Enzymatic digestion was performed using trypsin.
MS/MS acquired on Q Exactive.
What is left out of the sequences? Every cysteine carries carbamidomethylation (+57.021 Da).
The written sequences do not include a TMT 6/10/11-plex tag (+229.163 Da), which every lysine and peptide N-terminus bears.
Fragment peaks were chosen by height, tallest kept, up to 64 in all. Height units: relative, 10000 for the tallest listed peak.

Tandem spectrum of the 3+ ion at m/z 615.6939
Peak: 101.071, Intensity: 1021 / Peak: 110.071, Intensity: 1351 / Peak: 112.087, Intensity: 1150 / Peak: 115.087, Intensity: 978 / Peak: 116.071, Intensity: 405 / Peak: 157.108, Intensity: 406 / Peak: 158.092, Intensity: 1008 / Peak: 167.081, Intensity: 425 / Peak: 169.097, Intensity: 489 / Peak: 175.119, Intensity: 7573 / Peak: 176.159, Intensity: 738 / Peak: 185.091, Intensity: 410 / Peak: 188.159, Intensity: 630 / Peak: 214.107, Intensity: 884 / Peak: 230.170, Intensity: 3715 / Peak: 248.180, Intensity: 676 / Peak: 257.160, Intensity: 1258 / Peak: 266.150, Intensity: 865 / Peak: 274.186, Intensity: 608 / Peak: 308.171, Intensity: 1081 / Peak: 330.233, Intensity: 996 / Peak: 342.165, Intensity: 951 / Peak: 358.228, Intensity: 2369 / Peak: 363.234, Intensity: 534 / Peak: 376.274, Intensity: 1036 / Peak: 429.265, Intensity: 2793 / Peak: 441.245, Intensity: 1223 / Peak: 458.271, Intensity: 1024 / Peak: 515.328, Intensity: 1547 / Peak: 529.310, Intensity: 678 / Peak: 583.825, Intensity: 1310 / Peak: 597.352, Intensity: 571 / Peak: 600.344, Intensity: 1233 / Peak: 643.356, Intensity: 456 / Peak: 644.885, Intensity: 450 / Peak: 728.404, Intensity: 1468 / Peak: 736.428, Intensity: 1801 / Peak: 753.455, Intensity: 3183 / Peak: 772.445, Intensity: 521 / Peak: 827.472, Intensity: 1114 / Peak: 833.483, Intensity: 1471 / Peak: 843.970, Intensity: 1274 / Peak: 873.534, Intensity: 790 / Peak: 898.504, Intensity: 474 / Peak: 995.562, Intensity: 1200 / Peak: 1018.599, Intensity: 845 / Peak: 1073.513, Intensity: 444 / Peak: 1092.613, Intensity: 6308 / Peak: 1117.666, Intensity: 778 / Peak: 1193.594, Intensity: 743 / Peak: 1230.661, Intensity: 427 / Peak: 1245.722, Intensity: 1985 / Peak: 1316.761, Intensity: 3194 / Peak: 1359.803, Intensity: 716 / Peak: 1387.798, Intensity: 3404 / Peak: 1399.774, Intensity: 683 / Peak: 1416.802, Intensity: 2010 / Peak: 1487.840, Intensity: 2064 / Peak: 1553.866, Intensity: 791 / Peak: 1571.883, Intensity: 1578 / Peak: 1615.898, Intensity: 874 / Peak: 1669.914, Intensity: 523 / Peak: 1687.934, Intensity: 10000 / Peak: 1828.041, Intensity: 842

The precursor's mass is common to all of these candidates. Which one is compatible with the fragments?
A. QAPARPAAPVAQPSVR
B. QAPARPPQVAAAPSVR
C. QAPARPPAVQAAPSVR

Answer C: QAPARPPAVQAAPSVR.

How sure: 99%
Matched peaks:
  175.119 y1
  1092.613 y11
  230.170 cleaved tag
  1387.798 b12
  1316.761 b11
  753.455 b5
  429.265 b2
  358.228 b1
  1487.840 y15
  1416.802 y14
  1245.722 b10
  736.428 b5-NH3
  1571.883 b14
  833.483 b6-NH3
  728.404 y7
  257.160 y2-NH3
  600.344 y6
  441.245 y4-NH3
  995.562 y10
  112.087 imm R-NH3
  827.472 y8
  458.271 y4
  101.071 imm Q
  158.092 y1-NH3
  330.233 a1
  266.150 int(PPA)
  1018.599 b8
  1553.866 b14-H2O
  1117.666 b9
  1359.803 a12
  1399.774 y14-NH3
  529.310 y5
  274.186 y2
  597.352 b4
  169.097 int(AP)
  898.504 y9
  167.081 int(PS-H2O)
  185.091 int(PS)
  157.108 y1-H2O